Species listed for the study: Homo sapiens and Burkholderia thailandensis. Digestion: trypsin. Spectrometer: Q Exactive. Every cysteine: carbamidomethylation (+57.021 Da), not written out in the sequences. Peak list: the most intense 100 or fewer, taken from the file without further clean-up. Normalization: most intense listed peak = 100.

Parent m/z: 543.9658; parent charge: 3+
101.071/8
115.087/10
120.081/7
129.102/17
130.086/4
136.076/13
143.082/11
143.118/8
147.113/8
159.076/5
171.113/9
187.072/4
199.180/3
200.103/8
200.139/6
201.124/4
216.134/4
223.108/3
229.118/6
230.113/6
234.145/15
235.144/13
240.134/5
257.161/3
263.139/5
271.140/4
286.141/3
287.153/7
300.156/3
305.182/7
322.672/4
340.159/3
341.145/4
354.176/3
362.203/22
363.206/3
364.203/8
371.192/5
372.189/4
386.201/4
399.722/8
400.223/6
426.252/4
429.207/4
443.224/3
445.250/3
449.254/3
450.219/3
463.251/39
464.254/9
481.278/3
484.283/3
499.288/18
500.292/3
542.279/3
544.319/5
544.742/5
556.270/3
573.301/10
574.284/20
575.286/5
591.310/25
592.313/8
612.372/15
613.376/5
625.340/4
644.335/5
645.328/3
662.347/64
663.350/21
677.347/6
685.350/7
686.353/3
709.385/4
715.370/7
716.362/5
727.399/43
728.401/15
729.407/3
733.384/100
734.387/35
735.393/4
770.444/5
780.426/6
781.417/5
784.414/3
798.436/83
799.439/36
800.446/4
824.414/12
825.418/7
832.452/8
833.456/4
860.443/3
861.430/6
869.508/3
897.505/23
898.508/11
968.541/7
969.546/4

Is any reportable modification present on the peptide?
Nope.

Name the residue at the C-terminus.
Lysine, written K.

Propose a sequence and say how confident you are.
KQELIDAVAAQTGASK
Certainty: 0.99

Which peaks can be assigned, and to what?
y1 (147.113), y2 (234.145), y3 (305.182), y4 (362.203), y5 (463.251), y6 (591.310), y7 (662.347), y8 (733.384), y9 (832.452), b2 (257.161), b3 (386.201), b4 (499.288), b5 (612.372), b6 (727.399), b6^2 (364.203), b7 (798.436), b7^2 (399.722), b8 (897.505), b8^2 (449.254), b9 (968.541), y1-H2O (129.102), y1-NH3 (130.086), y2-H2O (216.134), y6-H2O (573.301), y6-NH3 (574.284), y6-H2O^2 (287.153), y7-H2O (644.335), y7-H2O^2 (322.672), y8-H2O (715.370), y8-NH3 (716.362), b2-NH3 (240.134), b2-H2O^2 (120.081), b4-H2O (481.278), b6-H2O (709.385), b7-H2O (780.426), b7-NH3 (781.417), a7 (770.444), a8 (869.508), int. AA-CO (115.087), int. AA (143.082), int. AV-CO (143.118), int. TG (159.076), int. AV (171.113), int. DA (187.072), int. AQ (200.103), int. ID-CO (201.124), int. ID (229.118), int. QT (230.113), int. AAQ (271.140), int. DAV (286.141), int. IDA (300.156), int. QEL (371.192), int. AAQT (372.189), imm(Q) (101.071), y4 iso1 (363.206), b7^2 iso1 (400.223), y5 iso1 (464.254), b4 iso1 (500.292), y6-NH3 iso1 (575.286), y6 iso1 (592.313), b5 iso1 (613.376), y7 iso1 (663.350), b6 iso1 (728.401), b6 iso2 (729.407), y8 iso1 (734.387), y8 iso2 (735.393), b7 iso1 (799.439), b7 iso2 (800.446), y9 iso1 (833.456), b8 iso1 (898.508), b9 iso1 (969.546)

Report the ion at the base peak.
The ion y8 gives the peak at m/z 733.384; it corresponds to the last 8 residues (AAQTGASK), charge 1+.

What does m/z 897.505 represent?
m/z 897.505 = b8; the first 8 residues (KQELIDAV), charge 1+.

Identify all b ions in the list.
b2, b3, b4, b5, b6, b7, b8 and b9.

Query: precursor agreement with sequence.
The deviation from the calculated m/z of 543.9651 is +1.4 ppm.